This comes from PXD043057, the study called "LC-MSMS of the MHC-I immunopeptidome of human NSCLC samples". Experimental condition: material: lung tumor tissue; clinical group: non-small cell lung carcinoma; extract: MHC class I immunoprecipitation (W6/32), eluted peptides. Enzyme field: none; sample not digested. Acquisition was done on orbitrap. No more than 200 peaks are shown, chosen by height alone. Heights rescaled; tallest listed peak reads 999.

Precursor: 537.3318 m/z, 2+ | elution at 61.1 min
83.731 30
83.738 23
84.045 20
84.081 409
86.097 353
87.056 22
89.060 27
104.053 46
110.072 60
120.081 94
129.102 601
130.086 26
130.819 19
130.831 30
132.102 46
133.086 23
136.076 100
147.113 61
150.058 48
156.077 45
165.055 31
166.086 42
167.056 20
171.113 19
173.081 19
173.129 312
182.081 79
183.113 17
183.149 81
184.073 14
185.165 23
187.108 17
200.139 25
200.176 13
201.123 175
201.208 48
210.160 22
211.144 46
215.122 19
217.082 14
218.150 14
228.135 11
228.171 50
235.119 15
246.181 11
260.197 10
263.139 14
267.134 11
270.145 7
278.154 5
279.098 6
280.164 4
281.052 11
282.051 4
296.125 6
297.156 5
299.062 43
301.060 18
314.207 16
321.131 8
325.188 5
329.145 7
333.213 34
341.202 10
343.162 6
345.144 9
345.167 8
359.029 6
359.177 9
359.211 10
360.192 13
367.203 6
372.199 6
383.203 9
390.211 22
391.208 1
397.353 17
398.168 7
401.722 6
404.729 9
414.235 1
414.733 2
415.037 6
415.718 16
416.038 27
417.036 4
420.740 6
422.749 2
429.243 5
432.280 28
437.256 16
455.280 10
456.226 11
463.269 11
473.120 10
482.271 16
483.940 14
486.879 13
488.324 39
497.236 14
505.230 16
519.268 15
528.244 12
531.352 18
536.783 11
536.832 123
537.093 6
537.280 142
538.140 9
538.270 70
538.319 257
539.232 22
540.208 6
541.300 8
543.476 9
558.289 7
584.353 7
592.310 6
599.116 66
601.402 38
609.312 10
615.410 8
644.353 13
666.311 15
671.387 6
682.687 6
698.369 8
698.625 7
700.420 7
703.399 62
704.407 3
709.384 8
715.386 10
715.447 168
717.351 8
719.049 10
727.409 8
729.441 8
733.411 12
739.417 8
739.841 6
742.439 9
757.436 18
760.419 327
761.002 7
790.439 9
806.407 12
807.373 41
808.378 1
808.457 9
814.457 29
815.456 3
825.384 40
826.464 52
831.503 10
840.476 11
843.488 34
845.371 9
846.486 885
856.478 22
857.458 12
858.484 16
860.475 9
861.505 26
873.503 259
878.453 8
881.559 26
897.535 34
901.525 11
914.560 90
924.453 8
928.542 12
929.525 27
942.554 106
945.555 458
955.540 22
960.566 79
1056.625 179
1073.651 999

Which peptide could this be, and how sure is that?
KVMNIRTVL, probable

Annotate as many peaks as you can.
84.08 imm. K-NH3, 86.10 imm. L/I, 87.06 imm. N, 104.05 imm. M, 132.10 y1, 200.18 a2, 210.16 b2-H2O, 211.14 b2-NH3, 228.17 b2, 314.21 y3-H2O, 341.20 b3-H2O, 359.18 internal MNI, 359.21 b3, 456.23 b4-NH3, 463.27 b8-NH3²⁺, 488.32 y4, 601.40 y5, 715.45 y6, 742.44 b6, 826.46 b7-NH3, 843.49 b7, 846.49 y7, 914.56 a8, 942.55 b8, 945.56 y8, 1073.65 precursor

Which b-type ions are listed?
b2, b3, b6, b7 and b8.

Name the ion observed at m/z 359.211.
m/z 359.211, ion b3, the first 3 residues (KVM), charge 1+.

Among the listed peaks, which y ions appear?
y1, y4, y5, y6, y7 and y8.